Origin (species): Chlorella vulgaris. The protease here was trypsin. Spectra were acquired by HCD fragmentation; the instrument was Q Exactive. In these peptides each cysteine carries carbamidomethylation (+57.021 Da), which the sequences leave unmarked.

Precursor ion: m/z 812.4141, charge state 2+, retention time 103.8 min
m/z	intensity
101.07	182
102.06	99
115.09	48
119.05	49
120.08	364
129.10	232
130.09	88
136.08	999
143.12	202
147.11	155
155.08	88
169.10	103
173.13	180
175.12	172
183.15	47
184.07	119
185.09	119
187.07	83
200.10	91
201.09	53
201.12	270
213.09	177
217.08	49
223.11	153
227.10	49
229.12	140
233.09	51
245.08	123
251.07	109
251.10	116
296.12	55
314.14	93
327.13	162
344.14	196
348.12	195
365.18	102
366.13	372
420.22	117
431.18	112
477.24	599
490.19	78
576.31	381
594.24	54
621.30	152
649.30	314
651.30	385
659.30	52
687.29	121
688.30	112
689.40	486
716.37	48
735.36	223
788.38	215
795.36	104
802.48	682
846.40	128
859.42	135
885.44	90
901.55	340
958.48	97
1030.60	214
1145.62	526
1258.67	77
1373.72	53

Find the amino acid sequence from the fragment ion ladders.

A precursor at m/z 812.4141 with charge 2+ means a neutral mass of 1622.814 Da.

y ladder, starting at 19.018 for water plus a proton, read from the C-terminus:
y1 175.12: +156.10 = R
y ion 420.22: +245.10 = possibly M + N
y ion 477.24: +57.02 = G
y ion 576.31: +99.07 = V
y ion 689.40: +113.09 = L/I
y ion 802.48: +113.08 = L/I
y ion 901.55: +99.07 = V
y ion 1030.60: +129.05 = E
y ion 1145.62: +115.02 = D
y ion 1373.72: +228.10 = possibly D + L/I, or E + V, or M + P, or N + N
From the end of the y ladder to the whole peptide (MH+): 250.10 = possibly S + Y

b series from the N-terminal end, starting value H+ (1.007):
b2 251.10: +250.09 = possibly S + Y
b3 366.13: +115.03 = D
b5 594.24: +228.11 = possibly D + L/I, or E + V, or M + P

Given the precursor mass, the b ion at 366.13 and the y ion at 1145.62 break bonds that are 113.08 apart: L/I

Putting the steps together: {250.09}DLDEVLLVG{245.10}R. This is not a full sequence. L stands for leucine or isoleucine, which have the same mass.

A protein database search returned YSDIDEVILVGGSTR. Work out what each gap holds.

250.09: YS, 250.095 by calculation
245.10: GST, 245.101 by calculation
Whole peptide: calculated 1622.815 Da, measured 1622.814.

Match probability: 0.99
What each peak is: y1 at 175.12; y4 at 420.22; y5 at 477.24; y6 at 576.31; y7 at 689.40; y8 at 802.48; y9 at 901.55; y10 at 1030.60; y11 at 1145.62; y13 at 1373.72; b2 at 251.10; b3 at 366.13; b5 at 594.24; b2-H2O at 233.09; b3-H2O at 348.12; a2 at 223.11; internal-DI-CO at 201.12; internal-DE-CO at 217.08; internal-DI at 229.12; internal-DE at 245.08; internal-DID at 344.14; internal-SDID at 431.18; E immonium at 102.06; Y immonium at 136.08